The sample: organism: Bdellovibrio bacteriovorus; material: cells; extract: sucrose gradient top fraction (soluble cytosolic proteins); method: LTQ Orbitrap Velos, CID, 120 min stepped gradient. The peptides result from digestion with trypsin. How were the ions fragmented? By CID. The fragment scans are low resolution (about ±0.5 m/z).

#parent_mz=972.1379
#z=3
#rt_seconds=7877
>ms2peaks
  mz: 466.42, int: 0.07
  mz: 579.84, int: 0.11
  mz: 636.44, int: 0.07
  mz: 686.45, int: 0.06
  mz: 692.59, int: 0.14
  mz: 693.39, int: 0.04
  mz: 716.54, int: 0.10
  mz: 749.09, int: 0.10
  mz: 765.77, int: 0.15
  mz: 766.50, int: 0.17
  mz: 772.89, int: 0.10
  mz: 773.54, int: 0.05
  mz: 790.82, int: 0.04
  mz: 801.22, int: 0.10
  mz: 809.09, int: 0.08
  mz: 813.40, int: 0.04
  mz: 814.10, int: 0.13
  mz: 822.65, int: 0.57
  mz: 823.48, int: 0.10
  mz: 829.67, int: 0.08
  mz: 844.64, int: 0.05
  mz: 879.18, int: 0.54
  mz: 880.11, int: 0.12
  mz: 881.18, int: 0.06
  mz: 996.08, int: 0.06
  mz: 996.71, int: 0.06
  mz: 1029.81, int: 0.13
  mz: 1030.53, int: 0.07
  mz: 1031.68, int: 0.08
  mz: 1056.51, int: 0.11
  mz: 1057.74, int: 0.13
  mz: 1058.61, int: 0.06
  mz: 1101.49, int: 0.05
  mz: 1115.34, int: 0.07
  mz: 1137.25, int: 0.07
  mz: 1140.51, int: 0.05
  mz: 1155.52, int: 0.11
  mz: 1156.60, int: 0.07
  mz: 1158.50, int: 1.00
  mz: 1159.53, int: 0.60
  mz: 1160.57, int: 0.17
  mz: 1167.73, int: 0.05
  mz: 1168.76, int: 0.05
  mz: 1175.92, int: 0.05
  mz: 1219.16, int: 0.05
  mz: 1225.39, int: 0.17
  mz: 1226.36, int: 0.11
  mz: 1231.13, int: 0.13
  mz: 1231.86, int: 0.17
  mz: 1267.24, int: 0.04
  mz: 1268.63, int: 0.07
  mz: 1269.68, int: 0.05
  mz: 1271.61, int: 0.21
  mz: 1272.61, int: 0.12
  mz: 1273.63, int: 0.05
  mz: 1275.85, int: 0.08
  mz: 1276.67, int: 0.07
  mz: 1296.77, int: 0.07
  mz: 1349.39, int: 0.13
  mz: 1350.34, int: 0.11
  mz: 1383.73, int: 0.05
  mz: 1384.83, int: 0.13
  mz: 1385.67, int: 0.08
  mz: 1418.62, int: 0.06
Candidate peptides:
1. AQTNHYDIIVLDLM[+15.9949]LPEMDGYTFAK: 0.99
Precursor error: -0.3 ppm
Intensity explained: 63%
Cleavages seen: 12 of 24
Protein: DNA-binding response regulator (B9G79_02500, A0A1Z3N4W0)
Position in protein: 40-64
Residues whose order the peaks leave open: A1-I9, P16-M18, G20-Y21, F23-A24
Fragment matches:
mz,ion
466.42,y4
579.84,y10++
636.44,y11++
686.45,y6
692.59,b12++
749.09,b13++
766.50,y13++
801.22,y7
822.65,b14++
879.18,b15++
1056.51,b9
1057.74,b18++
1140.51,y10-H2O
1155.52,b10
1156.60,b10 isotope
1158.50,y10
1159.53,y10 isotope
1225.39,b21++
1268.63,b11
1269.68,b11 isotope
1271.61,y11
1272.61,y11 isotope
1275.85,b22++
1349.39,b23++ or y23-H2O++
1383.73,b12
1384.83,b24++
1418.62,y12